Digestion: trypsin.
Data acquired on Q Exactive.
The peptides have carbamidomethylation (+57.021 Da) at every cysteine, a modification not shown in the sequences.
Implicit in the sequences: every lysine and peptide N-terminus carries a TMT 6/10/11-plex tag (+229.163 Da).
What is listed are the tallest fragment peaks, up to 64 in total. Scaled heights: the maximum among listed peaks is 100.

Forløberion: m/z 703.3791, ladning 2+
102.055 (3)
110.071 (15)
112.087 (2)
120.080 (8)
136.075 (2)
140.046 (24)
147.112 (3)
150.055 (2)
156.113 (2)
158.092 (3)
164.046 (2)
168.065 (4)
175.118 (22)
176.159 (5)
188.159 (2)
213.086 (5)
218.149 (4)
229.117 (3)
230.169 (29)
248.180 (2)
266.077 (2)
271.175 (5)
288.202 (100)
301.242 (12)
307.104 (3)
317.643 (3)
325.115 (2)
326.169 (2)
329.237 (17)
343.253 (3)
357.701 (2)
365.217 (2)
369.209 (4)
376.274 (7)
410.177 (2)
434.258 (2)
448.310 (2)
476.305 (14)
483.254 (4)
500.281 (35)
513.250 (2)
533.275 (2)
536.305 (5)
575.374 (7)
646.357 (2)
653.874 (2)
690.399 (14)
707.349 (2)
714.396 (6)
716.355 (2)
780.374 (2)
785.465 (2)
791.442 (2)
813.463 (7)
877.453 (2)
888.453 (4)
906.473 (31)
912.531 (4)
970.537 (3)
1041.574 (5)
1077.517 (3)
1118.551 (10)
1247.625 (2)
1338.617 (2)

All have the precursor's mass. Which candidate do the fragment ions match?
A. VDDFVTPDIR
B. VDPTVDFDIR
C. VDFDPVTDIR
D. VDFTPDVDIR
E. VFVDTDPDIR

E, peptide VFVDTDPDIR. Matched b and y fragment ions: 7 for A, 5 for B, 5 for C, 5 for D and 12 for E.

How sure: very high
Peak labels:
112.087,imm R-NH3
120.080,imm F
158.092,y1-NH3
175.118,y1
213.086,internal DP
229.117,internal DI
230.169,intact tag
271.175,y2-NH3
288.202,y2
301.242,a1
326.169,internal PDI
329.237,b1
448.310,a2
476.305,b2
483.254,y4-NH3
500.281,y4
575.374,b3
690.399,b4
716.355,y6
791.442,b5
906.473,b6
1077.517,y9
1118.551,b8